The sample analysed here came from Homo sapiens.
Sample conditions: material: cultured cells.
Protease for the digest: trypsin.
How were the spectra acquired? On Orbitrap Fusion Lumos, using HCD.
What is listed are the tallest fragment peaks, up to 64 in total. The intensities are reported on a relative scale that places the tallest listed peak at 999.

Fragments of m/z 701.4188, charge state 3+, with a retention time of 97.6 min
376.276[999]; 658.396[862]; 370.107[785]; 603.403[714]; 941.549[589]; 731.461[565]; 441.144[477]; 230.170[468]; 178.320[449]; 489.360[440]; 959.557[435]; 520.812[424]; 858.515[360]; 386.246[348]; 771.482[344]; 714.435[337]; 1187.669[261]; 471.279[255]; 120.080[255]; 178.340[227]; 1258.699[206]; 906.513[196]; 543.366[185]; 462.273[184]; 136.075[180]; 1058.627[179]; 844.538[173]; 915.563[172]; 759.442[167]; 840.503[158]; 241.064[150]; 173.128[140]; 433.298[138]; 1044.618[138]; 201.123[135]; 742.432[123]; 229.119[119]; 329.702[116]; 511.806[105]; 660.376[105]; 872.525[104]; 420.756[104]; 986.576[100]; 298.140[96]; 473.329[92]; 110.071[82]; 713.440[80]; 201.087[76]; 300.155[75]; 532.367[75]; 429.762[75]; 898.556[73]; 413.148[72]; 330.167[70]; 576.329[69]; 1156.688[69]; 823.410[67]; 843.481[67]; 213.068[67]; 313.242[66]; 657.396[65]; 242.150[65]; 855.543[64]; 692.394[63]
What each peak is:
mz,ion
376.276,y1+ +K[TMT6plex]
489.360,y2+ +L
603.403,y3+ +N
731.461,y4+ +Q
844.538,y5+ +L
1044.618,y7+ +EA
543.366,b2+ +[TMT6plex]-IK[Lactyl]
658.396,b3+ +D
329.702,b3++
771.482,b4+ +L
386.246,b4++
858.515,b5+ +S
429.762,b5++
959.557,b6+ +T
1058.627,b7+ +V
1187.669,b8+ +E
1258.699,b9+ +A
714.435,y4-NH3+
898.556,y6-NH3+
840.503,b5-H2O+
420.756,b5-H2O++
941.549,b6-H2O+
471.279,b6-H2O++
520.812,b7-H2O++
173.128,int. LS-CO
201.087,int. EA
201.123,int. LS
229.119,int. DL
242.150,int. LQ
300.155,int. VEA
330.167,int. TVE
230.170,intact tag
Candidate sequences:
  [TMT6plex]-IK[Lactyl]DLSTVEALQNLK[TMT6plex] - likely
Measured neutral mass: 2101.235 Da